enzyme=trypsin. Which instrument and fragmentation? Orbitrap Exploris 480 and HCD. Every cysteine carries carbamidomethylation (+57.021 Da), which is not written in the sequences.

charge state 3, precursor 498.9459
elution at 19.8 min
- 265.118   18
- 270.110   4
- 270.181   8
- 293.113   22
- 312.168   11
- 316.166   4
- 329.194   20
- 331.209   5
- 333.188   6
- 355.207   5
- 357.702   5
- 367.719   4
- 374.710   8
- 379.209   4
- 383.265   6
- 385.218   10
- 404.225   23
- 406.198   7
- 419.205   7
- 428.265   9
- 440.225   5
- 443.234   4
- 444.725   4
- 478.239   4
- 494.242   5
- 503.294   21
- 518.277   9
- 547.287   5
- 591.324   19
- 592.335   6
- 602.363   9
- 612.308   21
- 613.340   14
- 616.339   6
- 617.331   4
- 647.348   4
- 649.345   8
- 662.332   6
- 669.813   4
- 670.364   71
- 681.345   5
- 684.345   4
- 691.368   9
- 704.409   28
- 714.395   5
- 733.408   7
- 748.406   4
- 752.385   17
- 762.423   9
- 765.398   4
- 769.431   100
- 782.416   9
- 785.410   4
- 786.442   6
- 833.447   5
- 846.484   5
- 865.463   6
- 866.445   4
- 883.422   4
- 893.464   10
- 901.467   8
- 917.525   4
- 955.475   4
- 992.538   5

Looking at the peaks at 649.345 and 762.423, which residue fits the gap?
Difference 113.078, in line with leucine or isoleucine (L/I) (residue mass 113.084).

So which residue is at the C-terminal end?
Arginine, symbol R.

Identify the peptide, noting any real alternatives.
LAQQHALMVVATGR (confidence 99%)

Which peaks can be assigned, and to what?
* 404.225 = y4
* 503.294 = y5
* 893.464 = b8
* 602.363 = y6
* 762.423 = b7
* 691.368 = y13(2+)
* 649.345 = b6
* 733.408 = y7
* 333.188 = y3
* 846.484 = y8
* 992.538 = b9
* 647.348 = y12-NH3(2+)
* 917.525 = y9
* 316.166 = y3-NH3
Probably co-isolated: LIVGLGNPGR (2+), giving y3 329.194, b4 383.265, y4 443.234, y6 613.340, y7 670.364, y8 769.431